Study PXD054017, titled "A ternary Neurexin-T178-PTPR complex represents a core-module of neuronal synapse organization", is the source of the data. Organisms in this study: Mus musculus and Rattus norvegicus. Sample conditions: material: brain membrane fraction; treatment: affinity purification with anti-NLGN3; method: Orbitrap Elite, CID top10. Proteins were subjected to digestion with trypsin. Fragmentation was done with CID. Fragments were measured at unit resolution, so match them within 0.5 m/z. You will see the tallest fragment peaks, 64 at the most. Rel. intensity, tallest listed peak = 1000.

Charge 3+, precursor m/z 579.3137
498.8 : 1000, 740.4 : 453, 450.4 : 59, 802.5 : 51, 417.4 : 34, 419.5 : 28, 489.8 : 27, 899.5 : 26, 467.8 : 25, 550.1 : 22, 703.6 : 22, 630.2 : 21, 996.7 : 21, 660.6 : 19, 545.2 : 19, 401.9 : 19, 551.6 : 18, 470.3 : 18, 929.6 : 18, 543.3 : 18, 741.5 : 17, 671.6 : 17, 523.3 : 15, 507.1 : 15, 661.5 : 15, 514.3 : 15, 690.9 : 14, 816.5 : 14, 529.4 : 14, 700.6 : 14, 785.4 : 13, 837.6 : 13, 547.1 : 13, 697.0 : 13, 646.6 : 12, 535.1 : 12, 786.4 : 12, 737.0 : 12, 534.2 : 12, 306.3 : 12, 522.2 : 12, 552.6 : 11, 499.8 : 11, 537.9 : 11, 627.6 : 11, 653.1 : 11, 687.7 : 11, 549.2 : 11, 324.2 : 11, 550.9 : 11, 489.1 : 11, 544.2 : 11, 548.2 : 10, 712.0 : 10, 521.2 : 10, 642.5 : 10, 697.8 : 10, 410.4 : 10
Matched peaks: 802.5 -> y7, 899.5 -> y8, 450.4 -> y8(2+), 996.7 -> y9, 498.8 -> y9(2+), 417.4 -> b3, 740.4 -> b6, 419.5 -> b7(2+), 467.8 -> b8(2+), 489.8 -> y9-H2O(2+), 741.5 -> b6 M+1
Potential peptides:
* RFLPPEPPPSWSGIR (99%)
Molecular formula: C82H122N22O20; Mass error: -0.8 ppm; Bonds covered: 4 of 14; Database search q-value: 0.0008; Measured neutral mass: 1734.919 Da; Order taken from the database: R1-L3, P4-E6, P9-R15